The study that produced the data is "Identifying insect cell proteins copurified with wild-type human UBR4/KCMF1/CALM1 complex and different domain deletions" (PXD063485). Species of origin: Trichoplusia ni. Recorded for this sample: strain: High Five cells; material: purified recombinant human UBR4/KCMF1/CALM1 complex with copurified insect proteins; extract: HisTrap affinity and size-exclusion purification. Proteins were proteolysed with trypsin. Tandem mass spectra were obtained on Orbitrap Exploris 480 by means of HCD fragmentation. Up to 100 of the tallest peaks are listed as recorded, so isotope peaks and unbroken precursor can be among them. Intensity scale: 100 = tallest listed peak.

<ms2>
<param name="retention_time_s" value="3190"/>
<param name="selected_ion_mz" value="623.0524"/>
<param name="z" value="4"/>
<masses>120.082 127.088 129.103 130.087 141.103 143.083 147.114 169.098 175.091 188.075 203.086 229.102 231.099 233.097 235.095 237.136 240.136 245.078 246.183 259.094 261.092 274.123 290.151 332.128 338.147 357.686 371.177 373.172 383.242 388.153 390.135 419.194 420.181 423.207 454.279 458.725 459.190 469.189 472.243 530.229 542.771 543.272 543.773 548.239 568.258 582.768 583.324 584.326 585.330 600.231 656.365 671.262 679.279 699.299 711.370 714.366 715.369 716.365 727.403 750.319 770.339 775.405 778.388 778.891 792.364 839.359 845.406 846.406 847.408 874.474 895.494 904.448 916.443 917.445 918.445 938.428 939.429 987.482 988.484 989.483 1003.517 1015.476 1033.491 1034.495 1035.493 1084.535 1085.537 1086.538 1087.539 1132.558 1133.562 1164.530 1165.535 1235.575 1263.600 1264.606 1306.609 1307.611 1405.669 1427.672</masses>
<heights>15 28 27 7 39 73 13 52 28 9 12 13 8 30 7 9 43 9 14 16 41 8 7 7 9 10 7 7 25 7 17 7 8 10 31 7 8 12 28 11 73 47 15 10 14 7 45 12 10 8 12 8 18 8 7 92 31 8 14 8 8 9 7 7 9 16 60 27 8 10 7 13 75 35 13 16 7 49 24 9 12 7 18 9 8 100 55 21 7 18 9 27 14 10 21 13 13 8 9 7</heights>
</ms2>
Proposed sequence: AAMEEFAAIKDEVPAAMMEAHVK (very high)
PTMs: none
Elemental formula: C108H173N27O34S3
Monoisotopic mass: 2488.1800 Da
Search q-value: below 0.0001
Protein: SWI/SNF complex subunit SMARCC2 (LOC113499562, A0A7E5W5W6)
Location: 702-724
Organism: Trichoplusia ni
Residues whose order the peaks leave open: E4-F6, A8-I9, D11-E12
Assigned peaks:
  120.08 imm(F)
  129.10 y1-H2O
  130.09 y1-NH3
  141.10 int PA-CO
  143.08 b2
  147.11 y1
  169.10 int PA
  175.09 int AM-CO
  203.09 int AM
  231.10 int EE-CO
  233.10 int ME-CO
  237.14 int HV
  240.14 int PAA
  245.08 int DE
  246.18 y2
  259.09 int EE
  261.09 int ME
  274.12 b3
  290.15 int FAA
  332.13 int AME
  338.15 int EAH
  357.69 y6(2+)
  371.18 int PAAM
  373.17 int KDE
  383.24 y3
  390.14 int MEE
  419.19 int EFAA
  423.21 y7(2+)
  454.28 y4
  458.73 y8(2+)
  469.19 int MEAH
  472.24 int KDEV
  542.77 y10(2+)
  543.27 y10(2+) iso1
  543.77 y10(2+) iso2
  583.32 y5
  584.33 y5 iso1
  679.28 b6
  714.37 y6
  715.37 y6 iso1
  716.37 y6 iso2
  750.32 b7
  778.39 y14(2+)
  778.89 y14(2+) iso1
  845.41 y7
  846.41 y7 iso1
  847.41 y7 iso2
  916.44 y8
  917.45 y8 iso1
  918.45 y8 iso2
  987.48 y9
  988.48 y9 iso1
  989.48 y9 iso2
  1084.54 y10
  1085.54 y10 iso1
  1086.54 y10 iso2
  1087.54 y10 iso3
  1306.61 b12
  1307.61 b12 iso1
  1405.67 b13
  1427.67 y13